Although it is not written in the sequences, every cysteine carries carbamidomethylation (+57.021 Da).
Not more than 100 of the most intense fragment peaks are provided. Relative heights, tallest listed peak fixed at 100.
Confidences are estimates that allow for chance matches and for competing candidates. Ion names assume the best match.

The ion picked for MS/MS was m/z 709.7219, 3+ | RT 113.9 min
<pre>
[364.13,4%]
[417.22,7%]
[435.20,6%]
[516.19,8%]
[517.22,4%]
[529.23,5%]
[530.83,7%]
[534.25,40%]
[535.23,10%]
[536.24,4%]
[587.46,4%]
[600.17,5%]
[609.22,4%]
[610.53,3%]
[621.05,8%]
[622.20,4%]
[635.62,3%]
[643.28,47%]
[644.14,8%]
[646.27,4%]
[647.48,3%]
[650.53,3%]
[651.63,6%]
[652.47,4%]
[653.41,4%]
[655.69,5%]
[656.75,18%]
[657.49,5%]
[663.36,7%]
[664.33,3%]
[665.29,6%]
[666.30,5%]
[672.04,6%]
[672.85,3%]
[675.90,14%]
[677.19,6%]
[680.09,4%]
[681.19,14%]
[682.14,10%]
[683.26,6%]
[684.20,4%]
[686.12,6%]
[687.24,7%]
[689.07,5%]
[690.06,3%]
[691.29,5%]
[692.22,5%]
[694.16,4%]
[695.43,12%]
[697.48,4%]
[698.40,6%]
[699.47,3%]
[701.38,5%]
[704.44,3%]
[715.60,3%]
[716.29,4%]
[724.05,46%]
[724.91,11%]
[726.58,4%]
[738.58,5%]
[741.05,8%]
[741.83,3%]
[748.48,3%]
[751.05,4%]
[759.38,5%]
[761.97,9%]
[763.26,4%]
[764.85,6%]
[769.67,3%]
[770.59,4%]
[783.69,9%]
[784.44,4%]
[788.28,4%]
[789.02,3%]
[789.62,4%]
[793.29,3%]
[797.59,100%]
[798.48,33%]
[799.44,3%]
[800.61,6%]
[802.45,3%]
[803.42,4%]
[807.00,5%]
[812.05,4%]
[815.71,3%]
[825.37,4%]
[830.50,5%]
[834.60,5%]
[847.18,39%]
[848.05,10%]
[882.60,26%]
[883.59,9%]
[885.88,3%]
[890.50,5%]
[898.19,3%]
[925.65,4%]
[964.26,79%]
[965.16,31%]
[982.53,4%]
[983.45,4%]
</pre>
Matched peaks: 704.44 -> y6+; 695.43 -> y12++; 724.05 -> y13++ +G; 847.18 -> y15++ +VF; 882.60 -> y16++ +A; 964.26 -> y17++ +Y; 643.28 -> y17+++; 364.13 -> b3+ +SIY; 435.20 -> b4+ +A; 681.19 -> b6+ +VF; 825.37 -> b8+ +GS; 516.19 -> b5-H2O+ or y4-H2O+; 534.25 -> y4+ or b5+; 797.59 -> y14++ or b15++
Top hit: SIYAVFGSEIDLKGIPVYR
Chance of being right: 0.99
Alternatives: nothing close
Mods: none
Chemical formula: C100H155N23O28
Calculated mass: 2126.1412 Da
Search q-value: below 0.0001
From protein: Platelet glycoprotein 4 (Cd36, Q08857)
Location: 274-292
Measured neutral mass: 2126.144 Da

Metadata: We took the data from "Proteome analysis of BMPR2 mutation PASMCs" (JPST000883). In terms of species, the sample is from Mus musculus. Sample details: material: pulmonary artery smooth muscle cells; genotype: BMPR2 mutant, PERK conditional knockout; treatment: hypoxia. Digestion protease: trypsin. Which instrument? Orbitrap Fusion ETD. Expect fragment mass errors of up to 0.5 m/z.